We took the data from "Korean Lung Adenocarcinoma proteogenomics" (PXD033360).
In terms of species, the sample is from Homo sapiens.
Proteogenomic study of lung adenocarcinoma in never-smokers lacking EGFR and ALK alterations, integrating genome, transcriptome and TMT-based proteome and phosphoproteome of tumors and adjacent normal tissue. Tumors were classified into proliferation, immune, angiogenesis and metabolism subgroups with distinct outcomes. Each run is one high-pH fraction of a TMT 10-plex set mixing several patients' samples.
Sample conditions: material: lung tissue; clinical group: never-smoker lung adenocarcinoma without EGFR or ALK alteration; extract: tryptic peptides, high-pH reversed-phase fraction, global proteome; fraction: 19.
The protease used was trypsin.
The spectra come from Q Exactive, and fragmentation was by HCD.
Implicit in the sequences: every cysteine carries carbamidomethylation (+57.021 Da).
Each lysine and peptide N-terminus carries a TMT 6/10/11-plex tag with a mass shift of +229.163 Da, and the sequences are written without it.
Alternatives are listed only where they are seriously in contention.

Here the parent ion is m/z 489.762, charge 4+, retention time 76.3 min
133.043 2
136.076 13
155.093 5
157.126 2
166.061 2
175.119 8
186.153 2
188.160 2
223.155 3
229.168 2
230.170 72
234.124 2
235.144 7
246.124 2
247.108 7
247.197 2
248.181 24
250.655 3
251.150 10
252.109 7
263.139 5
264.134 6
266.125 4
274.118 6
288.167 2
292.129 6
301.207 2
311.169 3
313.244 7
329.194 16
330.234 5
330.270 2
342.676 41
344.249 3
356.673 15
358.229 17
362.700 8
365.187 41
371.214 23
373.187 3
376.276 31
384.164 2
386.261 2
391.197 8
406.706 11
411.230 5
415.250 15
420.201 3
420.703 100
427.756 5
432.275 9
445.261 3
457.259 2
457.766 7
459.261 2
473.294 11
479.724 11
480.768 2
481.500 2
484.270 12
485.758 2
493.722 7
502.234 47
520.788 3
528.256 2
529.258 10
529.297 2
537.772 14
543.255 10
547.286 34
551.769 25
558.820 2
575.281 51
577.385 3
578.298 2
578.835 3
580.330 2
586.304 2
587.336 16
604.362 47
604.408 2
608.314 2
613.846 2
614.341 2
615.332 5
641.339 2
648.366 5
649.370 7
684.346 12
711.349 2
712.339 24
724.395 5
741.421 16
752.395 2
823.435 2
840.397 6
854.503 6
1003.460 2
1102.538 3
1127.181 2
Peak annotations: 133.043 -> imm(C(cam)) | 136.076 -> imm(Y) | 223.155 -> IH-28 internal | 230.170 -> cleaved tag | 235.144 -> YV-28 internal | 251.150 -> IH internal | 252.109 -> HN internal | 263.139 -> YV internal | 264.134 -> QY-28 internal | 266.125 -> HQ internal | 292.129 -> QY internal | 330.234 -> a1 | 356.673 -> b4^2 | 358.229 -> b1 | 362.700 -> y4-17^2 | 371.214 -> y4^2 | 376.276 -> y1 | 391.197 -> QYV internal | 415.250 -> b2 | 420.703 -> b5^2 | 427.756 -> y5^2 | 473.294 -> y2-17 | 493.722 -> b6-17^2 | 502.234 -> b6^2 | 528.256 -> HQYV internal | 543.255 -> b7-17^2 | 547.286 -> a3 | 551.769 -> b7^2 | 558.820 -> y7^2 | 575.281 -> b3 | 587.336 -> y3-17 | 604.362 -> y3 | 608.314 -> b8^2 | 614.341 -> y8-17^2 | 684.346 -> a4 | 712.339 -> b4 | 724.395 -> y4-17 | 741.421 -> y4 | 840.397 -> b5 | 854.503 -> y5 | 1003.460 -> b6 | 1102.538 -> b7
Leading candidate: QGCHQYVIHNNK
Certainty: confident, 99%
Not ruled out: nothing close
Molecular formula: C79[13C]8H136N24[15N]2O23S; Theoretical neutral mass: 1955.0201 Da; Share of listed intensity explained: 68%; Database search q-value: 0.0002; Source protein: Insulin receptor (INSR, P06213); Position in protein: 299-310; Protein's organism: Homo sapiens; Order not fixed by the main ion series: none